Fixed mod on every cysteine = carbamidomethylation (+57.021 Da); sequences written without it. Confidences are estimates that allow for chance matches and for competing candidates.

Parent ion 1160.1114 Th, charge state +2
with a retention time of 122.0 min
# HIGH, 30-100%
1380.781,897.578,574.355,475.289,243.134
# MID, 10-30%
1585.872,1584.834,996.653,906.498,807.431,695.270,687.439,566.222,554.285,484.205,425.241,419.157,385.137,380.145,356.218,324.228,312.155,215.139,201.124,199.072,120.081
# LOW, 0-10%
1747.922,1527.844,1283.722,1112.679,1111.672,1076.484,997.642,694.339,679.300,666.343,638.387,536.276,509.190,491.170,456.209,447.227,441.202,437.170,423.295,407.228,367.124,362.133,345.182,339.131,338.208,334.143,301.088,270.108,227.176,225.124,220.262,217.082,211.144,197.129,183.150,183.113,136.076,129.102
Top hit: ELLSEYGFPGDDVPIIVGSALK 99%
Precursor error: +1.6 ppm | Backbone bonds with an ion: 12 of 21 | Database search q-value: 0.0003 | Order not shown by the fragments: E1-L2, S4-E5, Y6-G7, G10-D11, P14-I15, G18-K22
Explained peaks: y14+ at 1380.781, y9+ at 897.578, y6+ at 574.355, y5+ at 475.289, b2+ at 243.134, internal-PGDDV at 484.205, a2+ at 215.139, Imm-F at 120.081, b4-H2O+ at 425.241, y7+ at 687.439, internal-PGDD at 385.137, y10+ at 996.653, internal-SE-H2O at 199.072, internal-SEY at 380.145, b3+ at 356.218, b5-H2O+ at 554.285, internal-LS at 201.124, internal-DVP at 312.155, internal-PII at 324.228, internal-LS-H2O at 183.113, b3-H2O+ at 338.208, internal-SE at 217.082, internal-VPII at 423.295, internal-VP at 197.129, y11+ iso1 at 1112.679, y11+ at 1111.672, y15+ at 1527.844, internal-PGD at 270.108, internal-SEYG at 437.170, y13+ at 1283.722, internal-PI at 211.144, internal-SEY-H2O at 362.133, y17+ at 1747.922, Imm-Y at 136.076, y1-H2O+ at 129.102, internal-LL at 227.176, internal-PI-CO at 183.150, b2-H2O+ at 225.124

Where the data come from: Experimental condition: organism: Clostridium kluyveri-dominated enrichment culture; material: cell pellet; medium: mineral medium. The proteins were cleaved with trypsin. Acquired on Q Exactive with HCD.